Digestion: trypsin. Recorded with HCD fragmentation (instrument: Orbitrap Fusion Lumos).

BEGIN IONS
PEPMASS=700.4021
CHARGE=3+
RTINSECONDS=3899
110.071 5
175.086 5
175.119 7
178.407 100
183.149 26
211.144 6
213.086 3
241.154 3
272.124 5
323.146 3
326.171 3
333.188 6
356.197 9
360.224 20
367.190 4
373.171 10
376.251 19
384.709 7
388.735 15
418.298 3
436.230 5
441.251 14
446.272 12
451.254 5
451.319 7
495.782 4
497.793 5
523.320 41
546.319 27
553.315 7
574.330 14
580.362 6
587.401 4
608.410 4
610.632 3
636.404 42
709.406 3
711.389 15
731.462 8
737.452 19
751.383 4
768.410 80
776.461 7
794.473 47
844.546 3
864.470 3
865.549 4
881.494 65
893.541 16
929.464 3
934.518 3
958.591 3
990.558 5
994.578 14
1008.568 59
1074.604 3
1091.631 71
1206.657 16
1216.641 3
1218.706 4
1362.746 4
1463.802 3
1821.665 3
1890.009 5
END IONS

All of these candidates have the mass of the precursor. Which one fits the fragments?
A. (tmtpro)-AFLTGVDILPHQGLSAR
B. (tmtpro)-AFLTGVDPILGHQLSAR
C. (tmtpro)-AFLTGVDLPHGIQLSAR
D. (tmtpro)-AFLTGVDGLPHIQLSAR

Select B ((tmtpro)-AFLTGVDPILGHQLSAR).

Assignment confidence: 0.99
What each peak is:
m/z 768.410: y7+
m/z 1091.631: y10+
m/z 881.494: y8+
m/z 1008.568: b7+
m/z 794.473: b5+
m/z 636.404: b3+
m/z 523.320: b2+
m/z 546.319: y10++
m/z 183.149: int. PI-CO
m/z 376.251: b1+
m/z 737.452: b4+
m/z 1206.657: y11+
m/z 893.541: b6+
m/z 711.389: y6+
m/z 574.330: y5+
m/z 994.578: y9+
m/z 441.251: y8++
m/z 446.272: y4+
m/z 373.171: int. TGVD
m/z 356.197: y6++
m/z 384.709: y7++
m/z 175.119: y1+
m/z 776.461: b5-H2O+
m/z 211.144: int. PI
m/z 333.188: y3+
m/z 990.558: b7-H2O+
m/z 436.230: int. LGHQ
m/z 110.071: H immonium
m/z 272.124: int. GVD
m/z 497.793: y9++
m/z 865.549: a6+
m/z 608.410: a3+
m/z 751.383: y7-NH3+
m/z 1218.706: b9+
m/z 1362.746: y13+
m/z 326.171: int. DPI
m/z 1074.604: y10-NH3+
m/z 213.086: int. DP
m/z 864.470: y8-NH3+
m/z 1463.802: y14+
m/z 323.146: int. GHQ